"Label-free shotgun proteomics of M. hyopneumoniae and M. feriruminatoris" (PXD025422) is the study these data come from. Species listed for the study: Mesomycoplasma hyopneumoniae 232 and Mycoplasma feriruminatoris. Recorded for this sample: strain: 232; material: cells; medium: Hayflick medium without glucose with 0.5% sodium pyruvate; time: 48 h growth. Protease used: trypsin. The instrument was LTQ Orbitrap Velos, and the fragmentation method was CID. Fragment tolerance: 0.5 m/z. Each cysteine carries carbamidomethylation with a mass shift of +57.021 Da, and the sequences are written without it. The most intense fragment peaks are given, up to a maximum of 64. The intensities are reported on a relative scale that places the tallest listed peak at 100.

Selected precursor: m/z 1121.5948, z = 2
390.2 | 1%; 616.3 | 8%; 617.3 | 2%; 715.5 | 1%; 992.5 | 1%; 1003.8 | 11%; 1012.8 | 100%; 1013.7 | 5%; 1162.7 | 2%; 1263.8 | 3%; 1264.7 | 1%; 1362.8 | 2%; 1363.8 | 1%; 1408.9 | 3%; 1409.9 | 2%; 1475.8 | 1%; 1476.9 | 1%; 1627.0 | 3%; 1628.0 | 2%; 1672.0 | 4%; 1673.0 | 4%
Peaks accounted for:
- 616.3: y6
- 715.5: y7 +V
- 992.5: y9 +NY
- 1263.8: y12 +TGL
- 1362.8: y13 +V
- 1475.8: y14 +I
- 1672.0: y16 +PV
- 1012.8: y20++
- 1627.0: b16
- 1003.8: y20-H2O++
- 617.3: y6 13C
- 1264.7: y12 13C
- 1363.8: y13 13C
- 1476.9: y14 13C
- 1628.0: b16 13C
- 1673.0: y16 13C
Candidate peptides: {"FAPPGTPVIVTGLNYVPEAGDK": "90%"}
Formula: C104H160N24O31
Calculated mass: 2241.1681 Da
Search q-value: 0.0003
Order not shown by the fragments: F1-A2, P3-T6, P7-V8, T11-L13, N14-Y15, P17-K22